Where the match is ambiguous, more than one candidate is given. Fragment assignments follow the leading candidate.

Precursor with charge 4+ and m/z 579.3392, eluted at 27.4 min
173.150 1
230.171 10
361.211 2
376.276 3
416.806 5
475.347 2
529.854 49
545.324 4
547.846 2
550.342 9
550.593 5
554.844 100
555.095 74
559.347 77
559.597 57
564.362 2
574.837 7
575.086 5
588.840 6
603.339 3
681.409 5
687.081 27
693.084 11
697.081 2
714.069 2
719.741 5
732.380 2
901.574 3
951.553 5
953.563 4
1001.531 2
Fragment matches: y1 +K(tmt) 376.276 | y2 +V 475.347 | y3^2 +K(tmt) 416.806 | y5^2 +PE 529.854 | b1 +(tmt)-M 361.211 | b3 +LE 603.339 | b4 +E 732.380 | b5^2 +K(tmt) 545.324 | y6-H3PO4^2 564.362 | precursor-H3PO4^4 554.844 | precursor-H2O^4 574.837 | precursor-NH3^4 575.086 | tag ion 230.171 | precursor-H3PO4^4+i 555.095
Matches:
* (tmt)-MLEEK(tmt)S(ph)PEK(tmt)VK(tmt) - 99%
Mods: a TMT 6/10/11-plex tag on the N-terminus, a TMT 6/10/11-plex tag on K5, phosphorylation on S6, a TMT 6/10/11-plex tag on K9 and a TMT 6/10/11-plex tag on K11
Backbone bonds with an ion: 8 of 10
Protein match: Microtubule-associated protein 1A (MAP1A, P78559)
Protein positions: 1595-1605
Measured neutral mass: 2313.328 Da

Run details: The sample under study is from Homo sapiens. The sample: strain: NCI-H1155; material: cells; health: lung cancer cell line; dose: 1 µM; time: 3 h; extract: IMAC phosphopeptide enrichment; tmt channels: DMSO vehicle, foretinib, cabozantinib (duplicates each). Cleavage enzyme: trypsin. Measurements were performed with Q Exactive as the instrument.